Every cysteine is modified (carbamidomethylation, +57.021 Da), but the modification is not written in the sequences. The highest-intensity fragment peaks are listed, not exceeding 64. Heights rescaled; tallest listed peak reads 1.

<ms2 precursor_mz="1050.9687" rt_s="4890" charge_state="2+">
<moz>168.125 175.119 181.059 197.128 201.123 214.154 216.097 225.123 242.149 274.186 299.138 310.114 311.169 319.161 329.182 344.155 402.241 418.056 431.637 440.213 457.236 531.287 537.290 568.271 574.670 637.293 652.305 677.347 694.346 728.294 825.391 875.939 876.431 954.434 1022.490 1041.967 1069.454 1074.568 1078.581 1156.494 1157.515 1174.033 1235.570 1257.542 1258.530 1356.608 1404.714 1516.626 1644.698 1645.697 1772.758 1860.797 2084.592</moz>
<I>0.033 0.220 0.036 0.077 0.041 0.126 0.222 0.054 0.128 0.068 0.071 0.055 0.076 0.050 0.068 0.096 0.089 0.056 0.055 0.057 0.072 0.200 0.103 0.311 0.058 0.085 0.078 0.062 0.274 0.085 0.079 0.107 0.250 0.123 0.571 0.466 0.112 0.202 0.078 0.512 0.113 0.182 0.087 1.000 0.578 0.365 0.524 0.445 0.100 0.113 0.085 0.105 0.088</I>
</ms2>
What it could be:
1) QLSQQCVTSDEMYEQVR (99%)
PTMs: only the fixed ones
Elemental formula: C85H137N25O33S2
Calculated mass: 2099.9252 Da
Organism: Homo sapiens
Peak labels: 175.119 is y1 | 201.123 is internal LS | 214.154 is a2 | 216.097 is internal SQ | 225.123 is b2-NH3 | 242.149 is b2 | 274.186 is y2 | 311.169 is b3-H2O | 329.182 is b3 | 344.155 is internal SQQ | 402.241 is y3 | 440.213 is b4-NH3 | 457.236 is b4 | 531.287 is y4 | 568.271 is b5-NH3 | 694.346 is y5 | 728.294 is b6-NH3 | 825.391 is y6 | 954.434 is y7 | 1041.967 is p-H2O++ | 1069.454 is y8 | 1156.494 is y9 | 1257.542 is y10 | 1258.530 is b11-H2O | 1356.608 is y11 | 1516.626 is y12 | 1644.698 is y13 | 1645.697 is y13 isotope | 1772.758 is y14

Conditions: Organism of origin: Homo sapiens. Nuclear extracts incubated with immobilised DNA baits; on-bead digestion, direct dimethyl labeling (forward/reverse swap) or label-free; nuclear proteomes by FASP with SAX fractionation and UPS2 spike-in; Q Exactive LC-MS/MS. Fragmentation type: HCD.